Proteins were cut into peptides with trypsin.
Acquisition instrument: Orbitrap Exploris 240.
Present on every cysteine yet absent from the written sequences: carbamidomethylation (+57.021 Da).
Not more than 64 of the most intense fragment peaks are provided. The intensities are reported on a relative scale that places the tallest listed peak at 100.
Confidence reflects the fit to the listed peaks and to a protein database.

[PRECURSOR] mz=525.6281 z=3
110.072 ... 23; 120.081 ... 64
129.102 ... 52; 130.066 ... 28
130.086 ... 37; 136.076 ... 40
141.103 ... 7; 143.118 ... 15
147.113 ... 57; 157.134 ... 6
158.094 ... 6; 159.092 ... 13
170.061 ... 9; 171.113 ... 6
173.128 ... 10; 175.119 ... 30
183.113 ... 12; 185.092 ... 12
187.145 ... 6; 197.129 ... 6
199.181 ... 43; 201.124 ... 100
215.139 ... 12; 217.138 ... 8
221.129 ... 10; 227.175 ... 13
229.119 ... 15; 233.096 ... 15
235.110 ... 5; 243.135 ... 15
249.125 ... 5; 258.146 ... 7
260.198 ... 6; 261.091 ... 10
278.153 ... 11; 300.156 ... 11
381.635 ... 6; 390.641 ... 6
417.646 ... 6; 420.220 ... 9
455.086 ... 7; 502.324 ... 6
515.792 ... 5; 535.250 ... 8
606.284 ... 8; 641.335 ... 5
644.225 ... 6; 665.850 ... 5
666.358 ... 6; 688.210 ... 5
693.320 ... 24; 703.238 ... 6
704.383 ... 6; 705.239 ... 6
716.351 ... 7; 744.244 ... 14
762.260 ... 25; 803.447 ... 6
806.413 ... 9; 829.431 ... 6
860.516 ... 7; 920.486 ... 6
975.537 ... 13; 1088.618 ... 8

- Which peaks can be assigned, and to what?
  129.10 → y1-H2O
130.09 → y1-NH3
147.11 → y1
187.15 → y3^2
199.18 → a2
227.18 → b2
260.20 → y2
502.32 → y4
665.85 → y11-H2O^2
666.36 → y11-H2O^2 iso1
860.52 → y7
975.54 → y8
1088.62 → y9

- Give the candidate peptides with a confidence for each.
  LLEMLDTEKELLK (prob. 99%)

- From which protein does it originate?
  Coiled-coil domain containing 91 (CCDC91, U3KPE6), residues 256 to 268.

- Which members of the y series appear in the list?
  y1, y2, y3, y4, y7, y8 and y9.

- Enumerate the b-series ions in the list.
  b2.